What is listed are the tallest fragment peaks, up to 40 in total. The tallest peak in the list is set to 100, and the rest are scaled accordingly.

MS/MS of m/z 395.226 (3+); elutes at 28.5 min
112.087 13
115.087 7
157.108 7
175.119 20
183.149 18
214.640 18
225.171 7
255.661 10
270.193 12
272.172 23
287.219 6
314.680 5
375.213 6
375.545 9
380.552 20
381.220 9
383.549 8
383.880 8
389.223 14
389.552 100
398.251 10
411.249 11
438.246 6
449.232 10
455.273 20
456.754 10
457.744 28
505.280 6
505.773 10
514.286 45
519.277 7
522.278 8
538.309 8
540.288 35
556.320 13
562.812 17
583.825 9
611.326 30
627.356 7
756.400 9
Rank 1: RIQGTAERPR
Assignment confidence: near certain, 99%
Other contenders: none found
Modified residues: none
Theoretical neutral mass: 1182.6582 Da
Cleavages seen: 9 of 9
Protein's organism: Dehalobacter restrictus
Precursor neutral mass: 1182.656 Da
Residues whose order the peaks leave open: none
Interpreted peaks: 112.09 [immonium R-NH3], 157.11 [y1-H2O], 175.12 [y1], 214.64 [y3++], 270.19 [b2], 272.17 [y2], 314.68 [y5++], 389.22 [precursor-H2O+++], 389.55 [precursor-NH3+++], 398.25 [b3], 411.25 [y3-NH3], 438.25 [b4-NH3], 449.23 [y8-NH3++], 455.27 [b4], 456.75 [b8++], 457.74 [y8++], 505.28 [b9++], 505.77 [y9-NH3++], 514.29 [y9++], 538.31 [b5-H2O], 540.29 [y4-NH3], 556.32 [b5], 611.33 [y5-NH3], 627.36 [b6], 756.40 [b7]

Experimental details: The sample derives from Dehalobacter restrictus. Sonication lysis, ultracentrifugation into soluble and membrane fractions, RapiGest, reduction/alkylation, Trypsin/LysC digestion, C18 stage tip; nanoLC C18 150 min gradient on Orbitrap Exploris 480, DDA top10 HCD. Proteins were subjected to digestion with trypsin. For these measurements the instrument was Orbitrap Exploris 480 and fragmentation was done by HCD.